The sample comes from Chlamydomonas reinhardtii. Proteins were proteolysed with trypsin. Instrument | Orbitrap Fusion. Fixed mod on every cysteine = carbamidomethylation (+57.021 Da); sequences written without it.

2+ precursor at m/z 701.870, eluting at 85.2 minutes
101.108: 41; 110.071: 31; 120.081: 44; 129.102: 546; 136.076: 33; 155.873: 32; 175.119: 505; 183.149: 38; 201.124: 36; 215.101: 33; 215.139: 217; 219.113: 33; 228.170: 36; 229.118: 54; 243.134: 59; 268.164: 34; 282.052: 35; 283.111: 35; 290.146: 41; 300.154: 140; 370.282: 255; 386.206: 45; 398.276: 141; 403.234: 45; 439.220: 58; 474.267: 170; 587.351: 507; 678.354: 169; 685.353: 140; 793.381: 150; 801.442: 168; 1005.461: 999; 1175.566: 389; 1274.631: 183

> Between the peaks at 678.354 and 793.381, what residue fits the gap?
Observed 115.027, residue mass 115.027, matched to aspartate (D).

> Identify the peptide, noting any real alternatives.
KVGLPDDNLFER
How sure: 99%
Close rivals: -

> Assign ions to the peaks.
1005.461  y8
175.119  y1
1175.566  y10
370.282  a4
1274.631  y11
678.354  y5
793.381  y6
398.276  b4
120.081  F immonium
101.108  a1
228.170  b2
268.164  b3-NH3

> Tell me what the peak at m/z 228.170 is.
The annotation at m/z 228.170 is b2, which stands for the first 2 residues (KV), charge 1+.

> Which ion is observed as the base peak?
The ion at m/z 1005.461 is y8, corresponding to the last 8 residues (PDDNLFER), charge 1+.